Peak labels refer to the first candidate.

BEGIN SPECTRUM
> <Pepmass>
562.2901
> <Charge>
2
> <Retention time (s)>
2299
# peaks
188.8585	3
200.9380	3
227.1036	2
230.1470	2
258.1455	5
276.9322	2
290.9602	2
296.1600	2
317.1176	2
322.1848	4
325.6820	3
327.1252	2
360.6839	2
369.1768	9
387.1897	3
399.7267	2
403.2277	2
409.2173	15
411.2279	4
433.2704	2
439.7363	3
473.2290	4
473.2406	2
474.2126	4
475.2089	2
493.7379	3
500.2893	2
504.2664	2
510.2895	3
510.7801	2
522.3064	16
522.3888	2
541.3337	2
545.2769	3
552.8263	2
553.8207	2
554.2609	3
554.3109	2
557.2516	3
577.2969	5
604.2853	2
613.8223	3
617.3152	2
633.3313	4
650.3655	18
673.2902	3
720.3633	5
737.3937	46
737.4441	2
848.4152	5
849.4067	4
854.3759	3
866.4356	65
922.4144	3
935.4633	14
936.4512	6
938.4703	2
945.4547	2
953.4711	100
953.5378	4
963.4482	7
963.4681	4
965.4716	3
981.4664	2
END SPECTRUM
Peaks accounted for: y2 +FR = 322.1848, y3 +S = 409.2173, y4 +L = 522.3064, y5 +Q = 650.3655, y5²⁺ = 325.6820, y6 +S = 737.3937, y7 +E = 866.4356, y8 +S = 953.4711, b2 +(cam)-LS = 258.1455, b3 +E = 387.1897, b4 +S = 474.2126, y5-NH3 = 633.3313, y6-NH3 = 720.3633, y6-NH3²⁺ = 360.6839, y7-H2O = 848.4152, y7-NH3 = 849.4067, y8-H2O = 935.4633, y8-NH3 = 936.4512, b3-H2O = 369.1768, a2 = 230.1470
ID: (cam)-LSESQLSFR
Posterior probability: 0.80
Next best: something else (0.20)

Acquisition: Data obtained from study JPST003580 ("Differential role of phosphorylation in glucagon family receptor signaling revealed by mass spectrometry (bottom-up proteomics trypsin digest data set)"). In terms of species, the sample is from Homo sapiens. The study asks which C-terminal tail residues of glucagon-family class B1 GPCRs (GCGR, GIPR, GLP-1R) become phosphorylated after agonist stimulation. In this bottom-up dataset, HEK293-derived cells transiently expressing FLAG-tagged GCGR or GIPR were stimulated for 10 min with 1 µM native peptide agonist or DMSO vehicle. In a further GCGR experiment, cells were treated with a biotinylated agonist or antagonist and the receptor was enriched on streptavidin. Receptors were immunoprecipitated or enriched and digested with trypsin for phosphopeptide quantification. Experimental condition: strain: FreeStyle 293-F; material: cells; treatment: GIP (1-42); dose: 1 µM; time: 10 min. Proteins were cut into peptides with trypsin.